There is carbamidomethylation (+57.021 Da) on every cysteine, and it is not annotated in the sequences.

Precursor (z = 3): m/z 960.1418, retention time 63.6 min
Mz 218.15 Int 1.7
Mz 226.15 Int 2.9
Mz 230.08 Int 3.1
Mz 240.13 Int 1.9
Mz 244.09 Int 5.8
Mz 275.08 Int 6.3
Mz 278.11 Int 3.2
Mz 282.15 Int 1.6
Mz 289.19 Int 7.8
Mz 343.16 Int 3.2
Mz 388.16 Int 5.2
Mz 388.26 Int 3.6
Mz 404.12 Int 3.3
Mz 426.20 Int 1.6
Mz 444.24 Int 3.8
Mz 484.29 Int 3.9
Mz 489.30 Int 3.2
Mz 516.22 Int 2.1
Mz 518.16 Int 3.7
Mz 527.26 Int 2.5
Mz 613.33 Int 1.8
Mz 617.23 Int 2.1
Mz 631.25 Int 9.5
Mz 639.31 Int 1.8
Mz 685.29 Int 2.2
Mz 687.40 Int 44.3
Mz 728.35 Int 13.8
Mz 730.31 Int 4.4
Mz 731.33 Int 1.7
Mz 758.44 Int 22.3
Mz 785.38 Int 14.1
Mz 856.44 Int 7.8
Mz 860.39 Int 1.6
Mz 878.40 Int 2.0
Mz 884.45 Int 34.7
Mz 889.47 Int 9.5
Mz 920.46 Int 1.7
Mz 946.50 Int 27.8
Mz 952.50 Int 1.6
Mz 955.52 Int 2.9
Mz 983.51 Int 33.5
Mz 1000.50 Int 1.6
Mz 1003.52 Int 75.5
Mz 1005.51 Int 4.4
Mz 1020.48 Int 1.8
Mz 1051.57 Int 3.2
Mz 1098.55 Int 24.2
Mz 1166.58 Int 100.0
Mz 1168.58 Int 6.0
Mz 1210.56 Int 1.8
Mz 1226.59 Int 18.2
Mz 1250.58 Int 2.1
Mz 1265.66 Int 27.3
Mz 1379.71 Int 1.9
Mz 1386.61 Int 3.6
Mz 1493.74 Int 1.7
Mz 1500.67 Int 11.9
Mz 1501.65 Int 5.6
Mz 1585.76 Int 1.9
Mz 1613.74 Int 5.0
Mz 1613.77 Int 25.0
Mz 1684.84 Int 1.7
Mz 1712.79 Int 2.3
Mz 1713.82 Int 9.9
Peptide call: VRLDEDGVVDQCNLVYGGMAPTTVAAK
Match confidence: 99%
Molecular formula: C122H200N34O42S2 | Precursor mass error: +1.2 ppm | Intensity explained: 85% | Cleavages seen: 21 of 26 | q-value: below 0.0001 | Observed mass: 2877.404 Da
Peak labels: y2 (218.15), internal DQ (244.09), internal CN (275.08), internal YGG (278.11), y3 (289.19), internal VDQ (343.16), internal CNL (388.16), y4 (388.26), internal DQC (404.12), b4 (484.29), y5 (489.30), internal QCNL (516.22), internal DQCN (518.16), b5 (613.33), b12-NH3²⁺ (685.29), y7 (687.40), b6 (728.35), y8 (758.44), b7 (785.38), b8 (884.45), y9 (889.47), y10 (946.50), a9 (955.52), b9 (983.51), y11 (1003.52), b10 (1098.55), y12 (1166.58), b11 (1226.59), y13 (1265.66), b12 (1386.61), b13 (1500.67), a14 (1585.76), b14 (1613.77), a15 (1684.84), b15 (1712.79)

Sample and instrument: Sample source (organism): Sordaria macrospora. Sample conditions: strain: R19027 (wild type); genotype: wild type; genome: PRJNA391581; material: mycelium; time: 7 days; medium: BMM liquid medium; method: trypsin digestion, pH 8. The proteins had been digested by trypsin.